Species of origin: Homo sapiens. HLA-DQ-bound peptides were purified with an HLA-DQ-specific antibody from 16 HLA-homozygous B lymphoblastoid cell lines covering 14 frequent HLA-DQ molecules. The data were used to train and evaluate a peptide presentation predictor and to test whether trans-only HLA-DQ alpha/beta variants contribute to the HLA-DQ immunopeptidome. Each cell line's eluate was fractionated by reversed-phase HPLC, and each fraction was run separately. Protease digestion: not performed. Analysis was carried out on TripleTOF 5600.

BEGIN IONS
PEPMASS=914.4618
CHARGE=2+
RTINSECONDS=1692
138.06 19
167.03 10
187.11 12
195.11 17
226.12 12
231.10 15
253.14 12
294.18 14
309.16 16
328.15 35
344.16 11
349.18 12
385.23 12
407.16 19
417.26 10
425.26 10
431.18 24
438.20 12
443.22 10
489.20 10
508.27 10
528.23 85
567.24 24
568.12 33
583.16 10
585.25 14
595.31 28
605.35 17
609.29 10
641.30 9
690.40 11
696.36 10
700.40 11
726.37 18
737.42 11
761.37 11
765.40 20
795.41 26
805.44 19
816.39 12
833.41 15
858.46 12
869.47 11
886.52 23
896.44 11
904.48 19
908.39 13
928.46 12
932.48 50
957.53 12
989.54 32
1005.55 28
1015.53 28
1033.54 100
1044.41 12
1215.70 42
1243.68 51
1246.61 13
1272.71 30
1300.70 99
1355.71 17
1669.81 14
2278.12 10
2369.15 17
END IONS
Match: DVEVYRAVTPLGPPDAE
Assignment confidence: probable
Lower-ranked matches: none
Formula: C81H126N20O28 | Calculated monoisotopic mass: 1826.9050 Da | Precursor error: +2.2 ppm | Share of listed intensity explained: 43% | Protein: HLA class II histocompatibility antigen, DQ beta 1 chain (HLA-DQB1, P01920) | Position in protein: 75-91 | Neutral mass: 1826.909 Da | Residues the ladder does not order: D1-V4, Y5-A7, P10-L11, P14-E17
Fragment ions: 431.18 y4 | 528.23 y5 | 585.25 y6 | 896.44 y9 | 443.22 b4 | 833.41 b7 | 932.48 b8 | 1033.54 b9 | 1243.68 b11 | 1300.70 b12 | 567.24 y6-H2O | 816.39 b7-NH3 | 1015.53 b9-H2O | 508.27 b9-H2O^2 | 187.11 a2 | 1272.71 a12